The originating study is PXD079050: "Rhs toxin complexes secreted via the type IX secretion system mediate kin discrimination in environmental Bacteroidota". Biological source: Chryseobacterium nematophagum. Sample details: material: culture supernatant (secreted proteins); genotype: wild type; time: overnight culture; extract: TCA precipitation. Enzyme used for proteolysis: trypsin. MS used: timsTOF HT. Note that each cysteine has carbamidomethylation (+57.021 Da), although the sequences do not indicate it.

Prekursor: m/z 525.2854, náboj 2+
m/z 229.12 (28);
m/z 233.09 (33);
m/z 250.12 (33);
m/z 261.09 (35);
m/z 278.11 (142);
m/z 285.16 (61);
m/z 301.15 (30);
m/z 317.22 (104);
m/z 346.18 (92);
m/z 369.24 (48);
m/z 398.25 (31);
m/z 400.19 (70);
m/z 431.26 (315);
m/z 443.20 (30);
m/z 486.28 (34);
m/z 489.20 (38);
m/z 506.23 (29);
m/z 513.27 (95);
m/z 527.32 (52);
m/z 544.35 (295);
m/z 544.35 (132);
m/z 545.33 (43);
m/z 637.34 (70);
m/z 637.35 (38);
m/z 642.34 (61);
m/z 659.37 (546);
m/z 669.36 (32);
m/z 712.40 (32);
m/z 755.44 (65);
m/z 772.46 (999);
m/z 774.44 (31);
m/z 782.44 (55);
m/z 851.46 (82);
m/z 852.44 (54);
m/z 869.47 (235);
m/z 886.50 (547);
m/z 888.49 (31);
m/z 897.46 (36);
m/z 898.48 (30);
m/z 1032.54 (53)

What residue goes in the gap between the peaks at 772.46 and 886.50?
The gap comes to 114.04. The residue that fits is asparagine (N), residue mass 114.04.

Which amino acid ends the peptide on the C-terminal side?
Lysine, symbol K.

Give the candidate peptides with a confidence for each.
YNLDINGLK
Confidence: firm, 99%
Also possible: n/a

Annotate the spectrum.
  250.12 a2
  261.09 b2-NH3
  278.11 b2
  285.16 internal ING
  317.22 y3
  400.19 internal DING
  431.26 y4
  489.20 b4-NH3
  506.23 b4
  527.32 y5-NH3
  544.35 y5
  642.34 y6-NH3
  659.37 y6
  755.44 y7-NH3
  772.46 y7
  869.47 y8-NH3
  886.50 y8

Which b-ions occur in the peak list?
b2 and b4.

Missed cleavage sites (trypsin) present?
It has none.